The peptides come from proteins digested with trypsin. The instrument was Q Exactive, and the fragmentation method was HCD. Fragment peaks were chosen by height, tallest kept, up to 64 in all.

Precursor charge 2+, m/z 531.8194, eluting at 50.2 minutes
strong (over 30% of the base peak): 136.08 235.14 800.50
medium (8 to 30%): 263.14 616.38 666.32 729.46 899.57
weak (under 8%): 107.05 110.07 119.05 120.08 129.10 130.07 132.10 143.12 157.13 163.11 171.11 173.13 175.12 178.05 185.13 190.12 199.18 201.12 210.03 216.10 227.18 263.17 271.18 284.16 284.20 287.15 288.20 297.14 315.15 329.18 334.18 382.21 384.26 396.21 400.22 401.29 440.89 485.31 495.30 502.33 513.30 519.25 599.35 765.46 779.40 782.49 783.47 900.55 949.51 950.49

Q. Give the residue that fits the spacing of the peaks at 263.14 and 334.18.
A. The residue mass of alanine (A) is 71.04, which matches the gap of 71.04.

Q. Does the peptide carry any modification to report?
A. The answer is no.

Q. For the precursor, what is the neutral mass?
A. A neutral mass of 1061.624 Da follows from (m/z − 1.00728) × 2.

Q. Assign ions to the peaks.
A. 175.12 y1, 288.20 y2, 401.29 y3, 502.33 y4, 616.38 y5, 729.46 y6, 800.50 y7, 899.57 y8, 263.14 b2, 334.18 b3, 271.18 y2-17, 384.26 y3-17, 485.31 y4-17, 599.35 y5-17, 782.49 y7-18, 783.47 y7-17, 235.14 a2, 143.12 internal VA-28, 157.13 internal AL-28, 171.11 internal VA, 185.13 internal AL, 199.18 internal LL-28, 216.10 internal NT, 227.18 internal LL, 284.20 internal VAL, 329.18 internal LNT, 400.22 internal ALNT, 136.08 immonium Y

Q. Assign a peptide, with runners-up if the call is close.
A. YVALNTLLR [0.99]

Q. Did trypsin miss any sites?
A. None were missed.